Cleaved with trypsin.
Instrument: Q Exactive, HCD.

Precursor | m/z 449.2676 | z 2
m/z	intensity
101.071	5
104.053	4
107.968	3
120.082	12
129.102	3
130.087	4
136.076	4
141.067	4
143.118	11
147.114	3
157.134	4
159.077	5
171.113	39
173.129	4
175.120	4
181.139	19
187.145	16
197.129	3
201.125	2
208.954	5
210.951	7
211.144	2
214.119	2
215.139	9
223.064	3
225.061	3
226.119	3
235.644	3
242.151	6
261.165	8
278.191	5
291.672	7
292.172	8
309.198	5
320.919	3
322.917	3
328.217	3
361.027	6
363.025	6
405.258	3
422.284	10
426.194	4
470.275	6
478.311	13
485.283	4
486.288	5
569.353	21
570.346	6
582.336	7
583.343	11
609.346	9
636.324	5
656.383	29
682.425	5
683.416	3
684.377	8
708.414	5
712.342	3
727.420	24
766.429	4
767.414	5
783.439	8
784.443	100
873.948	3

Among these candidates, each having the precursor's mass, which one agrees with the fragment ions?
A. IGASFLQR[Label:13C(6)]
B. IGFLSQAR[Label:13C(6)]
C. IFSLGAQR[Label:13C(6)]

Answer: A
Matched b and y ions per candidate: 9 for A, 4 for B and 3 for C.

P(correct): 99%
Fragment matches:
784.44 → y(7)
171.11 → b(2)
656.38 → y(5)
727.42 → y(6)
569.35 → y(4)
181.14 → y(1)
120.08 → F immonium
143.12 → a(2)
422.28 → y(3)
292.17 → y(2)-NH3
242.15 → b(3)
309.20 → y(2)
159.08 → internal-AS
767.41 → y(7)-NH3
101.07 → Q immonium
141.07 → internal-AS-H2O
766.43 → y(7)-H2O
405.26 → y(3)-NH3